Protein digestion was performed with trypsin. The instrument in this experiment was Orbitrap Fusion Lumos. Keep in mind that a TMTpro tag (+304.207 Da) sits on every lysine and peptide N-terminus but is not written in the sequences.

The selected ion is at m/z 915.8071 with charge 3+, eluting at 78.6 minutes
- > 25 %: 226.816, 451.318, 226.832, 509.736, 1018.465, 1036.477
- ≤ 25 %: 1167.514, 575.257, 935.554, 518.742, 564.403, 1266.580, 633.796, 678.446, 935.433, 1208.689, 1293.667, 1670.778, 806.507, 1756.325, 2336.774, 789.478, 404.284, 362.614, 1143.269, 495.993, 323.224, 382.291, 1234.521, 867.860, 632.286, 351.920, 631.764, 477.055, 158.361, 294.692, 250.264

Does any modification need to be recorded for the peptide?
None to report.

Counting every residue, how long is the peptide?
20 residues long.

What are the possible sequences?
{"VDDDGETMVVTASSVEQNLK": 0.99}

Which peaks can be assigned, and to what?
- b1, 404.284
- y1, 451.318
- y2, 564.403
- y3, 678.446
- y4-NH3, 789.478
- y4, 806.507
- b6, 935.433
- y5, 935.554
- b7-H2O, 1018.465
- b7, 1036.477
- b8, 1167.514
- y8, 1208.689
- b9, 1266.580

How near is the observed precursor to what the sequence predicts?
Taking 915.8085 as the calculated m/z, the error equals -1.5 ppm.

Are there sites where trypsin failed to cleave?
Missed cleavages: none.

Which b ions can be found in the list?
b1, b6, b7, b8 and b9.